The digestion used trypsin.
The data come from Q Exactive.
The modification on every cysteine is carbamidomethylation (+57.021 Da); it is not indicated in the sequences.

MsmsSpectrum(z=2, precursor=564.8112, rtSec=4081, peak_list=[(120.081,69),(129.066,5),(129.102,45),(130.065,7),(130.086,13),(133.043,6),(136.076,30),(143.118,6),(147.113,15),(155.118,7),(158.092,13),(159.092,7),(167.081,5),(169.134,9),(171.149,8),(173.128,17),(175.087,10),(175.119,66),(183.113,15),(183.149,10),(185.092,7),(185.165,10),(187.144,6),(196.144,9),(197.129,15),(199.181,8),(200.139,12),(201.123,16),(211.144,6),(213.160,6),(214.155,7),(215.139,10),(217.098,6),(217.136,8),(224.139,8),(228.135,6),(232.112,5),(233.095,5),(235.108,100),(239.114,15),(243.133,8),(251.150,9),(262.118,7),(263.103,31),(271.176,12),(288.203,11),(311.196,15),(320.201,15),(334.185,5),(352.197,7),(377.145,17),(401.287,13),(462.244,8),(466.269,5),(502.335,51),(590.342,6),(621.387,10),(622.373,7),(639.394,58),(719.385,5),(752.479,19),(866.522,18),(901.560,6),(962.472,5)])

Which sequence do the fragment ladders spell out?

Charge 2+ and m/z 564.8112 put the neutral mass of the precursor at 1127.608 Da.

y ladder, read from the C-terminal end, beginning with water plus a proton (19.018):
y1 175.119: +156.101 = R
y2 288.203: +113.084 = L/I
y3 401.287: +113.084 = L/I
y4 502.335: +101.048 = T
y5 639.394: +137.059 = H
y6 752.479: +113.085 = L/I
y7 866.522: +114.043 = N
From the last y ion to the intact peptide (MH+): 262.09 = a gap that fits D + F, or M + M (order open)

The b series goes from the N-terminus, and its starting value is a proton (1.007):
b2 263.103: +262.096 = a gap that fits D + F, or M + M (order open)
b3 377.145: +114.042 = N

Sequence with mass gaps: <262.096>NLHTLLR. Each L may be isoleucine.

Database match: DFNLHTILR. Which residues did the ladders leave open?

262.096: DF, 262.095 by calculation
Total: 1127.609 Da calculated, 1127.608 Da from the precursor.

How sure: 99%
Annotated peaks:
| m/z | ion |
|---|---|
| 235.108 | a2 |
| 120.081 | immonium F |
| 175.119 | y1 |
| 639.394 | y5 |
| 502.335 | y4 |
| 263.103 | b2 |
| 752.479 | y6 |
| 866.522 | y7 |
| 377.145 | b3 |
| 197.129 | TI-18 internal |
| 311.196 | y5-18(2+) |
| 239.114 | HT internal |
| 320.201 | y5(2+) |
| 401.287 | y3 |
| 158.092 | y1-17 |
| 271.176 | y2-17 |
| 200.139 | NL-28 internal |
| 288.203 | y2 |
| 621.387 | y5-18 |
| 215.139 | TI internal |
| 251.150 | LH internal |
| 262.118 | FN internal |
| 352.197 | LHT internal |
| 622.373 | y5-17 |
| 228.135 | NL internal |
| 187.144 | TI-28 internal |
| 334.185 | LHT-18 internal |
Further peaks fit a co-eluting peptide: QLIEMLNEEKWTR/3 at m/z 563.96, with y3 462.244, y4 590.342, y5 719.385, y7 962.472